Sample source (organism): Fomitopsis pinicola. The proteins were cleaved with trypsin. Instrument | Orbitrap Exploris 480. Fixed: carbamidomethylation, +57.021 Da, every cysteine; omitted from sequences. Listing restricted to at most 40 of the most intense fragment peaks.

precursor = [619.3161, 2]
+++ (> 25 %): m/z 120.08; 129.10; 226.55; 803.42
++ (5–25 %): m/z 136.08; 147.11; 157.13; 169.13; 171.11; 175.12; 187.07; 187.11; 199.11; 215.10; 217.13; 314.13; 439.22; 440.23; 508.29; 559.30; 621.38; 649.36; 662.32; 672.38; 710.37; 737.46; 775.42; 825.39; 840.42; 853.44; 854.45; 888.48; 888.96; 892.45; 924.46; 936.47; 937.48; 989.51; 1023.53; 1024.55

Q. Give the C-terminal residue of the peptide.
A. R, that is, arginine.

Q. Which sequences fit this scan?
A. DVVVDIVCYR
Estimated probability: 99%
Close rivals: none close

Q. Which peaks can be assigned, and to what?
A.
175.12 → y1
710.37 → y5
825.39 → y6
924.46 → y7
1023.53 → y8
215.10 → b2
187.11 → a2
136.08 → immonium Y
Probably co-isolated: ARPAYLMLPTDLAYEK, 3+, precursor 617.99. Ions: y1 147.11, y3 439.22, b5 559.30, b6 672.38, y8 936.47